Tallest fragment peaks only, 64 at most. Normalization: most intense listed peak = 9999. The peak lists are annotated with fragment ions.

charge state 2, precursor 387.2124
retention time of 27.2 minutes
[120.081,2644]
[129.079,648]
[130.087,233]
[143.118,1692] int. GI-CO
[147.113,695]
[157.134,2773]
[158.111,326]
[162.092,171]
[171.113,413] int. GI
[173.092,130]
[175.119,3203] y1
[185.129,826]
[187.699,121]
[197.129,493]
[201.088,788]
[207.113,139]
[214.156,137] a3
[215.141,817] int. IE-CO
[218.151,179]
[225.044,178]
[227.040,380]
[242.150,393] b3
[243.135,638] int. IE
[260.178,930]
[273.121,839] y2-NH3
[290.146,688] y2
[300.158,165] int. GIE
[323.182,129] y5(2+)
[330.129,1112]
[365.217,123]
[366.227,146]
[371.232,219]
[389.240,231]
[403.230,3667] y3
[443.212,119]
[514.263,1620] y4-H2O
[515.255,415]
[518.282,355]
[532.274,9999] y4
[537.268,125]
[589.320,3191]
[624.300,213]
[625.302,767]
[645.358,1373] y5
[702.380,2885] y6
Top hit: AGIEIDR (confident)
Modified residues: none
Chemical formula: C32H56N10O12
Theoretical neutral mass: 772.4079 Da
Mass error: +3.0 ppm
Residues the ladder does not order: none

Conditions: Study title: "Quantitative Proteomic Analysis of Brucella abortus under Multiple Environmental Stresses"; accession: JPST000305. In terms of species, the sample is from Brucella abortus. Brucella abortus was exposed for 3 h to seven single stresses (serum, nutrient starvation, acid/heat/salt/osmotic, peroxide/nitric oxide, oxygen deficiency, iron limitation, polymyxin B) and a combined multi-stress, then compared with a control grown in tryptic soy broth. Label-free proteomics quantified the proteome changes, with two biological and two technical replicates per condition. Proteins were subjected to digestion with trypsin. Acquisition instrument: Q Exactive.